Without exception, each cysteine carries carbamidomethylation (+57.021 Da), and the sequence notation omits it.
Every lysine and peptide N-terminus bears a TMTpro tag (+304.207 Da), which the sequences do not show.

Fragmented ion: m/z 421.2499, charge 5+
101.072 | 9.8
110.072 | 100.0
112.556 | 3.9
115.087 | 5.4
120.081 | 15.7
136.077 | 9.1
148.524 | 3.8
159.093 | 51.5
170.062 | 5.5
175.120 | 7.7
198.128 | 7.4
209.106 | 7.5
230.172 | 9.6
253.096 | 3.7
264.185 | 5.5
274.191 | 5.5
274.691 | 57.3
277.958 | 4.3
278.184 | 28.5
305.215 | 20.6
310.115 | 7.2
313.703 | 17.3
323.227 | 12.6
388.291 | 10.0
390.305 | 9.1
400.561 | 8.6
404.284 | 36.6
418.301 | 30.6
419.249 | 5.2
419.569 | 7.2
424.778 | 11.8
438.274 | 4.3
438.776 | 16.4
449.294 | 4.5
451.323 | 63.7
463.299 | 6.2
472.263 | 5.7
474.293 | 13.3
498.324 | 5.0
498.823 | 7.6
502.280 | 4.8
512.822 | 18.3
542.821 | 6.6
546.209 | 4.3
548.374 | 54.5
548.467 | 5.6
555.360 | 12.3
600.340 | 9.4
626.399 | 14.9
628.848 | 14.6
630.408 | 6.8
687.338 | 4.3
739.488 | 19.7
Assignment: IHAIHAHNGWIPK
Estimated probability: 90%
Modified residues: only the fixed ones | Theoretical neutral mass: 2101.2194 Da | Measured neutral mass: 2101.213 Da | Order not fixed by the main ion series: N8-I11
Peak assignments:
imm(H)	110.072
y1	451.323
y2++	274.691
y2	548.374
imm(W)	159.093
b1	418.301
b2++	278.184
intact tag	305.215
b4	739.488
b3++	313.703
b5++	438.776
b3	626.399
b6++	474.293
b2	555.360
a1	390.305
HA internal	209.106
b7++	542.821

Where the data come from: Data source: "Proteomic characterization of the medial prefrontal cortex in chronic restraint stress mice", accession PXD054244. The sample was sourced from Mus musculus. Recorded for this sample: material: medial prefrontal cortex. The protein sample was treated with trypsin for digestion. The experiment used Orbitrap Fusion Lumos as its mass spectrometer.